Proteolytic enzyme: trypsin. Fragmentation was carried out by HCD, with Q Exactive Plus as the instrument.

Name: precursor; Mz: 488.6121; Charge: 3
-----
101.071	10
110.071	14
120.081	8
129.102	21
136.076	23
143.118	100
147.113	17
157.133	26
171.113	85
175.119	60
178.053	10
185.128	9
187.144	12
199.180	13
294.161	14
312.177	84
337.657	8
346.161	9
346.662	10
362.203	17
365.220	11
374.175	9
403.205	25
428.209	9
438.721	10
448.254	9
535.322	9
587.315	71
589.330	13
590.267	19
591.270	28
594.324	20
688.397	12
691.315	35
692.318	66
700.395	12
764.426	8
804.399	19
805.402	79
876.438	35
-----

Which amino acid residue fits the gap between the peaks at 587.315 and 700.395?
Measured gap 113.080 versus residue mass 113.084: a match to leucine or isoleucine (L/I).

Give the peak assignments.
{"y1": 147.113, "y3": 362.203, "y5": 587.315, "y5^2": 294.161, "y6": 700.395, "b2": 171.113, "b4": 365.220, "b6": 535.322, "b8": 764.426, "y1-H2O": 129.102, "a2": 143.118, "int. PPGLTQ": 594.324, "immonium Q": 101.071}

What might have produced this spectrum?
VAPPGLTQIPQSQK 0.99

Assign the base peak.
mz=143.118; ion=a2; description=the first 2 residues (VA), charge 1+, minus CO

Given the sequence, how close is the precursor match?
m/z (calc) = 488.6121; error = +0.1 ppm.

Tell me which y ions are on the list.
y1, y3, y5 and y6.